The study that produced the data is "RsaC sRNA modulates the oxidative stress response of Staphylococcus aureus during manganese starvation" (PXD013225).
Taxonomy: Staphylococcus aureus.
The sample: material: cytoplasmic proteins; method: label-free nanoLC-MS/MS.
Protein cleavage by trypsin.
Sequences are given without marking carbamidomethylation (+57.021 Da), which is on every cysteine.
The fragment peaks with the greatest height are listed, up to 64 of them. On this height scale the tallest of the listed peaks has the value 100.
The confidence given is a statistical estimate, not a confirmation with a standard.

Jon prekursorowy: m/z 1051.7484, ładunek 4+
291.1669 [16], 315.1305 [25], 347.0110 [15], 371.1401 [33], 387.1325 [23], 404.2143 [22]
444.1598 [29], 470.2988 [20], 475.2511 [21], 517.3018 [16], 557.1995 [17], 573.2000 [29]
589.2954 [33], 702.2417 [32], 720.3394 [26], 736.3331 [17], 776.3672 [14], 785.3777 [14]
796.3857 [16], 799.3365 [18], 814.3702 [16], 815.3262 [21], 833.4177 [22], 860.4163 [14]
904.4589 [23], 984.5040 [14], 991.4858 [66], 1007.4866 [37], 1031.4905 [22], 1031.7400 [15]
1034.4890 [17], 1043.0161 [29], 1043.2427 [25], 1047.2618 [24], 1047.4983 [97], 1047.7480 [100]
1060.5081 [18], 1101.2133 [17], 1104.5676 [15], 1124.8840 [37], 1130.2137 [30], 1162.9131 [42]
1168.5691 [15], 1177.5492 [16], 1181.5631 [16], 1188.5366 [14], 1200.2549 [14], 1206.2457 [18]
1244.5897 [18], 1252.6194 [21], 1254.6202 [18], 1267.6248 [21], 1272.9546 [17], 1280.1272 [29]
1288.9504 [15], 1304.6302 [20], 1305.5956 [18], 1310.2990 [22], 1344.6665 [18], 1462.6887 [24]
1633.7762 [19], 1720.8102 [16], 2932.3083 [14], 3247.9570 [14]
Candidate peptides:
#1 QM(ox)QGEEIAEEDLQKAQEQAQAIEKDENISALMNAEQK: 90%
Mass error: +1.5 ppm
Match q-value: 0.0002
Protein match: UPF0342 protein SAV1845 (SAV1845, Q99T33)
Location: 56-92
Organism: Staphylococcus aureus
Residues the ladder does not order: Q1-M2, G4-I7, E9-K14, Q16-I22, E23-K24, D25-N27, E35-K37
Peak assignments: 315.1305 -> QGE internal | 387.1325 -> b3-NH3 | 404.2143 -> y3 | 444.1598 -> b4-NH3 | 475.2511 -> y4 | 573.2000 -> b5-NH3 | 589.2954 -> y5 | 702.2417 -> b6-NH3 | 720.3394 -> y6 | 814.3702 -> b14-H2O++ | 815.3262 -> b7-NH3 | 833.4177 -> y7 | 860.4163 -> y15++ | 904.4589 -> y8 | 991.4858 -> y9 | 1007.4866 -> y18-H2O++ | 1043.0161 -> y19-H2O++ | 1047.2618 -> parent-H2O++++ | 1047.4983 -> parent-NH3++++ | 1047.7480 -> parent-NH3++++ isotope | 1101.2133 -> y29+++ | 1104.5676 -> y10 | 1124.8840 -> y30+++ | 1177.5492 -> b21-H2O++ | 1244.5897 -> y22++ | 1267.6248 -> y34+++ | 1280.1272 -> y23++ | 1310.2990 -> y35+++ | 1462.6887 -> y13